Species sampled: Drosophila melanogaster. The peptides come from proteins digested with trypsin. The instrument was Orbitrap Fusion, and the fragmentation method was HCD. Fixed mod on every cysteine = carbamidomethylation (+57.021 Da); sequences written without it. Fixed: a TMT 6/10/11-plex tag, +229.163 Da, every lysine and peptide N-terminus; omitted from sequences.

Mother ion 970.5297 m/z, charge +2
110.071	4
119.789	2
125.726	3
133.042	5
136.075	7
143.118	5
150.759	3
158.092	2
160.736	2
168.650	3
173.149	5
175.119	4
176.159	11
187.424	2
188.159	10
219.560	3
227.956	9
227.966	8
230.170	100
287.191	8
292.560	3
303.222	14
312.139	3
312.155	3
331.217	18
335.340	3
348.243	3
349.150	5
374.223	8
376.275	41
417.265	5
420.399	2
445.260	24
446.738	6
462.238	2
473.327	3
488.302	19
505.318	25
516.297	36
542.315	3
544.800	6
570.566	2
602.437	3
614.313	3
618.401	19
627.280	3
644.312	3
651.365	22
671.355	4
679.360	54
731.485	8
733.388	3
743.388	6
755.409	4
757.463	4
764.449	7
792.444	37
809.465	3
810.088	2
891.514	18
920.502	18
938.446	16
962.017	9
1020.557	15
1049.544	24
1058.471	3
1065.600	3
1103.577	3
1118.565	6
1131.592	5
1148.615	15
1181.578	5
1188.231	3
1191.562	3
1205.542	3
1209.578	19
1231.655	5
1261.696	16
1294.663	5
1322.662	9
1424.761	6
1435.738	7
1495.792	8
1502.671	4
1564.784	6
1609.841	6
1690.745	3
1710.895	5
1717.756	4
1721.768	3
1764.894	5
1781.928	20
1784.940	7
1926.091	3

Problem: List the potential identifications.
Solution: TNAYLQECLLEK
Certainty: secure

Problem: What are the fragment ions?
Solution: 133.042 immonium C(cam), 136.075 immonium Y, 230.170 tag ion, 303.222 a1, 331.217 b1, 349.150 int NAY, 376.275 y1, 417.265 a2, 445.260 b2, 488.302 a3, 505.318 y2, 516.297 b3, 618.401 y3, 651.365 a4, 679.360 b4, 731.485 y4, 764.449 a5, 792.444 b5, 891.514 y5, 920.502 b6, 962.017 prec-NH3^2, 1020.557 y6, 1049.544 b7, 1131.592 y7-NH3, 1148.615 y7, 1181.578 a8, 1191.562 b8-H2O, 1209.578 b8, 1261.696 y8, 1294.663 a9, 1322.662 b9, 1424.761 y9, 1435.738 b10, 1495.792 y10, 1564.784 b11, 1609.841 y11